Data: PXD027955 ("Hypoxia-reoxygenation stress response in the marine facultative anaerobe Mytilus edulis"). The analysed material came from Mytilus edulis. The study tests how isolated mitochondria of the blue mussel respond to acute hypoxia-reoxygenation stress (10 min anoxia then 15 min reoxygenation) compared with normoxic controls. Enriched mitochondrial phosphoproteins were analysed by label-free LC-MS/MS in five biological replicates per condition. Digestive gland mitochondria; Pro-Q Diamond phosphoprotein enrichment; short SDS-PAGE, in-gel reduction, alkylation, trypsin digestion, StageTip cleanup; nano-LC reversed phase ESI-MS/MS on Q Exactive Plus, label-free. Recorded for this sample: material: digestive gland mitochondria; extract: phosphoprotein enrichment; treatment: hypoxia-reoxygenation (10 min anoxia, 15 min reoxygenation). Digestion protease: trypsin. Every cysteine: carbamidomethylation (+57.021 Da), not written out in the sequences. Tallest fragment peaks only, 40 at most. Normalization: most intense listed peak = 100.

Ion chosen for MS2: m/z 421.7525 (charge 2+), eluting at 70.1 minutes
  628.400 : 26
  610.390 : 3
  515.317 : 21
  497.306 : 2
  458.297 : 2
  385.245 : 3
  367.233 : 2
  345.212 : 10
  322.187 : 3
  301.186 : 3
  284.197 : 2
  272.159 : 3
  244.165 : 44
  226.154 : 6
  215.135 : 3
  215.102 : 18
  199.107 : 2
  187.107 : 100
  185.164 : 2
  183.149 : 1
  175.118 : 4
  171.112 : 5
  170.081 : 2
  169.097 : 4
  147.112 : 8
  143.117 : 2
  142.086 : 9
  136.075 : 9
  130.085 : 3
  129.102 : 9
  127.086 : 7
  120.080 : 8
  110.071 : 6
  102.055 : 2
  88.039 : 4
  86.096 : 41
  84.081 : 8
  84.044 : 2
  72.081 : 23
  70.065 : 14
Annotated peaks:
- y1+, 147.112
- y2+, 244.165
- y3+, 345.212
- y4+, 458.297
- y5+, 515.317
- y6+, 628.400
- b2+, 215.102
- y1-H2O+, 129.102
- y1-NH3+, 130.085
- y2-H2O+, 226.154
- y5-H2O+, 497.306
- y6-H2O+, 610.390
- a1+, 88.039
- a2+, 187.107
- int(LG-CO), 143.117
- int(LG), 171.112
- int(TP), 199.107
- int(GIT), 272.159
- int(LGI), 284.197
- int(LGIT), 385.245
- immonium P, 70.065
- immonium V, 72.081
- immonium K-NH3, 84.081
- immonium L/I, 86.096
Rank 1: DVLGITPK
How sure: confident, 99%
PTMs: none
Elemental formula: C38H67N9O12
Precursor mass error: -0.6 ppm
Cleavages seen: 6 of 7
Protein match: NAD-dependent epimerase/dehydratase domain-containing protein (MEDL_32712, A0A8S3SEA7)
Taxon: Mytilus edulis
Observed mass: 841.490 Da